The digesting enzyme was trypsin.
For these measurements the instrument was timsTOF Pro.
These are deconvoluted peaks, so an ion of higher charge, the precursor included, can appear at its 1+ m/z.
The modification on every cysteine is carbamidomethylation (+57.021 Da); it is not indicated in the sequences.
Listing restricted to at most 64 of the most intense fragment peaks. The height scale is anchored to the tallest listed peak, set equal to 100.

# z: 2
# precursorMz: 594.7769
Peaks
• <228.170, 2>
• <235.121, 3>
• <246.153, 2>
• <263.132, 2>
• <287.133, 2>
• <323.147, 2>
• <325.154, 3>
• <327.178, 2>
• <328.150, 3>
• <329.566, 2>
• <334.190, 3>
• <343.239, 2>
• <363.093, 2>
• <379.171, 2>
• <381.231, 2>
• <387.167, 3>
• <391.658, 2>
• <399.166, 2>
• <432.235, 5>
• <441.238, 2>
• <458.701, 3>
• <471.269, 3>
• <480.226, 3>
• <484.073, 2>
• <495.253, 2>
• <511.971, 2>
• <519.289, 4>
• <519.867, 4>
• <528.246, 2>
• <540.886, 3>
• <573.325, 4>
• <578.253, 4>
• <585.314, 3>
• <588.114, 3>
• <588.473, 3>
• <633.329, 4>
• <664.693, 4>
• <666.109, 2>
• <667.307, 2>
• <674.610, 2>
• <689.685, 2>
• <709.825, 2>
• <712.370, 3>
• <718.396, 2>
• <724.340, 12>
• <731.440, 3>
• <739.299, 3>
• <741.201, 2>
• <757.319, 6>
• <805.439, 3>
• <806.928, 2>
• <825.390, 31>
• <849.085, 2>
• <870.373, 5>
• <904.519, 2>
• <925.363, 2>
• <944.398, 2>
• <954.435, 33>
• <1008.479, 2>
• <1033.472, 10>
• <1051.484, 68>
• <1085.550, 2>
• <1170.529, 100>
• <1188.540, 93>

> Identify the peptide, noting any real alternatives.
{"HPETYEWAR": 0.99}

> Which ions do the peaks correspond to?
y2: 246.153
y3: 432.235
y5: 724.340
y6: 825.390
y7: 954.435
y8: 1051.484
b2: 235.121
b6: 757.319
y8-H2O: 1033.472
b6-H2O: 739.299
p: 1188.540
int. PET: 328.150
int. EWA: 387.167

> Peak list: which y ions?
y2, y3, y5, y6, y7 and y8.

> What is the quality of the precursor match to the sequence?
theoretical_mz=594.7753; error=+2.8 ppm.

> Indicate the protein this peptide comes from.
Transcription elongation factor SPT6 (Supt6h, Q62383), residues 1059 to 1067.